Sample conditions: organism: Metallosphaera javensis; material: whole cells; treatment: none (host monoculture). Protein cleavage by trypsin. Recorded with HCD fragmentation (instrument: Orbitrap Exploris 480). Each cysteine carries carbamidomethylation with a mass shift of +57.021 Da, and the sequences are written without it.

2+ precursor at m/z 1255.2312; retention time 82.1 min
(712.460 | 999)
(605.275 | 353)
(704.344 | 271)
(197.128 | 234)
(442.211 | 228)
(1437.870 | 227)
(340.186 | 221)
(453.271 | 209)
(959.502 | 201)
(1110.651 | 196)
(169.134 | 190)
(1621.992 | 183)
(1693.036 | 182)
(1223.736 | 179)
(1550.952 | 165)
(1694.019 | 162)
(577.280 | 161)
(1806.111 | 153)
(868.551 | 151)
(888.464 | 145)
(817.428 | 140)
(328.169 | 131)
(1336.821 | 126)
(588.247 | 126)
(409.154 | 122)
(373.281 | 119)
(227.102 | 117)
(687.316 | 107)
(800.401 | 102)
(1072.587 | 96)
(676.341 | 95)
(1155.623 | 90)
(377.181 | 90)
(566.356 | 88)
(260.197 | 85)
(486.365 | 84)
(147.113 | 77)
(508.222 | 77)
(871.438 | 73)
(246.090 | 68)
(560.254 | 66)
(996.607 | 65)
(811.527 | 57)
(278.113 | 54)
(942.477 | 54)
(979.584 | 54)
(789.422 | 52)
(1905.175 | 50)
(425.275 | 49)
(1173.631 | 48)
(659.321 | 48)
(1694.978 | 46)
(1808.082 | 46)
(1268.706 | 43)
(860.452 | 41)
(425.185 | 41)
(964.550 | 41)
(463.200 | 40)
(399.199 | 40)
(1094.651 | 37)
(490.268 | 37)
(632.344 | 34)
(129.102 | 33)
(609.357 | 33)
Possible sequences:
#1 PVMNYVLAALTLLNQGVPEIIIK (0.99)
Chemical formula: C117H197N27O31S; Precursor error: +3.5 ppm; Order not shown by the fragments: P1-V2, P18-E19
Fragment annotation: 129.102 [y1-H2O] | 147.113 [y1] | 169.134 [a2] | 197.128 [b2] | 227.102 [int(PE)] | 246.090 [int(MN)] | 260.197 [y2] | 278.113 [int(NY)] | 328.169 [b3] | 340.186 [int(PEI)] | 373.281 [y3] | 377.181 [int(NYV)] | 399.199 [int(NQGV)] | 409.154 [int(MNY)] | 425.185 [b4-NH3] | 442.211 [b4] | 453.271 [int(PEII)] | 486.365 [y4] | 490.268 [int(NYVL)] | 508.222 [int(VMNY)] | 566.356 [int(PEIII)] | 577.280 [a5] | 588.247 [b5-NH3] | 605.275 [b5] | 687.316 [b6-NH3] | 704.344 [b6] | 712.460 [y6] | 800.401 [b7-NH3] | 811.527 [y7] | 817.428 [b7] | 868.551 [y8] | 871.438 [b8-NH3] | 888.464 [b8] | 942.477 [b9-NH3] | 959.502 [b9] | 979.584 [y9-NH3] | 996.607 [y9] | 1072.587 [b10] | 1110.651 [y10] | 1155.623 [b11-H2O] | 1173.631 [b11] | 1223.736 [y11] | 1268.706 [b12-H2O] | 1336.821 [y12] | 1437.870 [y13] | 1550.952 [y14] | 1621.992 [y15] | 1693.036 [y16] | 1806.111 [y17] | 1905.175 [y18]